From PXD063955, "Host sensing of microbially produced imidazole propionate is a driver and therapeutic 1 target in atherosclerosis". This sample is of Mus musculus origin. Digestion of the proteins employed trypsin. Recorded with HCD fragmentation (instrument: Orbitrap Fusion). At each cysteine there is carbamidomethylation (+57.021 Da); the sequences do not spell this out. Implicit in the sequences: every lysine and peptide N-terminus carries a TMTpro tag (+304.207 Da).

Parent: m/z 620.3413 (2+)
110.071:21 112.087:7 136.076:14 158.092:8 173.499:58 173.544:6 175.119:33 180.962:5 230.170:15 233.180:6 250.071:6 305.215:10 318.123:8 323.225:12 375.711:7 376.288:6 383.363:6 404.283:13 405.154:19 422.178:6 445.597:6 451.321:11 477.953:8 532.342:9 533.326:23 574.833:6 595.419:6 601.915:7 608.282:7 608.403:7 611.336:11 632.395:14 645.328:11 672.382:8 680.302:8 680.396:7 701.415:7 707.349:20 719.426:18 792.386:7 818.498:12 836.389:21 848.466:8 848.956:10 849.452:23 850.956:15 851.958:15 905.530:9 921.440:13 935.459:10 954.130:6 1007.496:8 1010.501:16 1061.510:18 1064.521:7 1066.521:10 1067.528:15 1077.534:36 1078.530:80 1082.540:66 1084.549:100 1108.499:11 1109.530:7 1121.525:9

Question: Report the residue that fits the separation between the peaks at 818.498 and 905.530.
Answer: Observed difference: 87.032. Matching residue: serine (S). Residue mass: 87.032.

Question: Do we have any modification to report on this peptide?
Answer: No reportable modification.

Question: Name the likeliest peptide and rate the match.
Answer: VEVSVSCR
Confidence: very high

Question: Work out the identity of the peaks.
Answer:
imm. R-NH3: 112.087
y1-NH3: 158.092
y1: 175.119
cleaved tag: 305.215
y2-NH3: 318.123
a1: 376.288
b1: 404.283
y3-NH3: 405.154
y3: 422.178
b2: 533.326
y5: 608.282
precursor-H2O++: 611.336
b3: 632.395
b4-H2O: 701.415
y6: 707.349
b4: 719.426
b5: 818.498
y7: 836.389
b6: 905.530

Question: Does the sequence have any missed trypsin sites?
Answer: Zero missed sites.

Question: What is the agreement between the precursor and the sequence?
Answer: The calculated m/z comes out at 620.3380, for an error of +5.4 ppm.

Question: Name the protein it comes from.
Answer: Copine-8 (Cpne8, Q9DC53), residues 39 to 46.